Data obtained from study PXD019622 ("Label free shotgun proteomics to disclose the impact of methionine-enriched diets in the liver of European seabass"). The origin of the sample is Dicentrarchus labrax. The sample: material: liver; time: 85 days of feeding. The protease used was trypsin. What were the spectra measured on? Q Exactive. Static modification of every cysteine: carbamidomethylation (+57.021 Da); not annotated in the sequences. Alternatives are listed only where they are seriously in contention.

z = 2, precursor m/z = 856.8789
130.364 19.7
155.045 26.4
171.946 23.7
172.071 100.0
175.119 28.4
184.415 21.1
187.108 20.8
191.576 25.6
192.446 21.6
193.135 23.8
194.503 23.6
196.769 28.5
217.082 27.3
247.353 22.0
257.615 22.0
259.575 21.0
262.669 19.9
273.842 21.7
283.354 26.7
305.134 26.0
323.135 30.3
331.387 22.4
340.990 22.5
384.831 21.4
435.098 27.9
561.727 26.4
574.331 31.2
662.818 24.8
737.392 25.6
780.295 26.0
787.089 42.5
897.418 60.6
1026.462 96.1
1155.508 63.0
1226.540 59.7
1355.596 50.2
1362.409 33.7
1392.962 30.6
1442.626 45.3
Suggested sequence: GNVSEAEECYNTALR
Certainty: 0.99
Modifications: only the fixed ones
Chemical formula: C69H109N21O28S
Calculated mass: 1711.7472 Da
Share of listed intensity explained: 49%
Backbone bonds with an ion: 10 of 14
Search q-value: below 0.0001
Order not shown by the fragments: G1-N2, N11-L14
Labelled peaks: y1 at 175.119, y5 at 574.331, y6 at 737.392, y7 at 897.418, y8 at 1026.462, y9 at 1155.508, y10 at 1226.540, y11 at 1355.596, y12 at 1442.626, b2 at 172.071, b2-NH3 at 155.045, internal VS at 187.108, internal SE at 217.082